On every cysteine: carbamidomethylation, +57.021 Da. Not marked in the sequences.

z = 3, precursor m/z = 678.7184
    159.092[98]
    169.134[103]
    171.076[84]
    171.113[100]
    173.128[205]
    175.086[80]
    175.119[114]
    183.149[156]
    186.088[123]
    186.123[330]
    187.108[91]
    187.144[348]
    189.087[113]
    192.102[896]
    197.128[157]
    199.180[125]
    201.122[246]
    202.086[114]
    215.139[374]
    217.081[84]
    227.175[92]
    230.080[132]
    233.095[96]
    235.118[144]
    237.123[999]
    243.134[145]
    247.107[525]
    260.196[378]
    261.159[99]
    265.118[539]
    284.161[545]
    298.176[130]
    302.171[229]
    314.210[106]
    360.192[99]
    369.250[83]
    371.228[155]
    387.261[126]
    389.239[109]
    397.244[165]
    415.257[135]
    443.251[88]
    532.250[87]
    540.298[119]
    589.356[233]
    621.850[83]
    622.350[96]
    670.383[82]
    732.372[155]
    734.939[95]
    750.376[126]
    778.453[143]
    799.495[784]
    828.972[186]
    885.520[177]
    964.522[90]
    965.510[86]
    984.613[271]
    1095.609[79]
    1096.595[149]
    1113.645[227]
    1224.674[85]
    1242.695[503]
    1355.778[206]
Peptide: YTLTSLIEEGKPISIELK
Match confidence: 99%
Modified residues: none; Molecular formula: C93H156N20O30; Explained intensity: 71%; Source protein: Uncharacterized protein (Rmet_2016, Q1LLT1); Position in protein: 118-135; Taxon: Cupriavidus metallidurans; Precursor neutral mass: 2033.133 Da
Ions assigned: 237.123 = a2+ | 799.495 = y7+ | 284.161 = int LTS-H2O | 265.118 = b2+ | 247.107 = b2-H2O+ | 1242.695 = y11+ | 260.196 = y2+ | 215.139 = int TL | 187.144 = int TL-CO | 186.123 = int GK | 984.613 = y9+ | 201.122 = int SL | 589.356 = y5+ | 302.171 = int LTS | 1113.645 = y10+ | 1355.778 = y12+ | 173.128 = int SL-CO | 828.972 = y15++ | 885.520 = y16++ | 197.128 = int TL-H2O | 371.228 = y3-H2O+ | 243.134 = int IE | 778.453 = y14++ | 415.257 = int LTSL | 298.176 = int PIS | 199.180 = int LI-CO | 189.087 = int TS | 389.239 = y3+ | 314.210 = int SLI | 360.192 = b3-H2O+ | 622.350 = y11++ M+1 | 734.939 = y13++ | 227.175 = int LI | 443.251 = int SLIE | 1224.674 = y11-H2O+ | 171.076 = int TS-H2O | 621.850 = y11++

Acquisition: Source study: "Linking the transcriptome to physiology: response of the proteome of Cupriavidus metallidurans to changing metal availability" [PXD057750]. The sample material stems from Cupriavidus metallidurans CH34. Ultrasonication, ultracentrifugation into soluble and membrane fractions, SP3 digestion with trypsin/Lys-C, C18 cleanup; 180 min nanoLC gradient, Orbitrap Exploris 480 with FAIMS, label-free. Conditions of this sample: medium: Tris-buffered mineral salt medium with sodium gluconate. Protein digestion was performed with trypsin. Measured on Orbitrap Exploris 480 (HCD).